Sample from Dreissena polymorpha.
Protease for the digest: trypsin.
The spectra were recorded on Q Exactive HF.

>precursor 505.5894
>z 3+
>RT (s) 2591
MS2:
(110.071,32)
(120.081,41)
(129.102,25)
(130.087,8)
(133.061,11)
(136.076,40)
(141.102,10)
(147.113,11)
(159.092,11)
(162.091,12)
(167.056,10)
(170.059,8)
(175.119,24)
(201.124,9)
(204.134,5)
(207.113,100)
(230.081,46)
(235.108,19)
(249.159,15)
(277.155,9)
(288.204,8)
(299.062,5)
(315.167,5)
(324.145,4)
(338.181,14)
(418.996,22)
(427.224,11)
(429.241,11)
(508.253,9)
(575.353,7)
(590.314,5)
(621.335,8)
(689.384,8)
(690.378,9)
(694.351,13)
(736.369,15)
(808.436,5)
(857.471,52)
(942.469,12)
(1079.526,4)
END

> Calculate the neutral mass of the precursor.
1513.746 Da. Working: subtract the proton mass 1.00728 from the m/z, then multiply by 3.

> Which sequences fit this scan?
SFIYM[+15.9949]PAVKEEGK
Chance of being right: 99%

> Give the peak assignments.
120.08 immonium F, 129.10 y1-H2O, 130.09 y1-NH3, 136.08 immonium Y, 147.11 y1, 204.13 y2, 207.11 a2, 235.11 b2, 249.16 internal IY-CO, 277.16 internal IY, 315.17 y3-H2O, 429.24 y8^2, 590.31 y5, 689.38 y6, 857.47 y8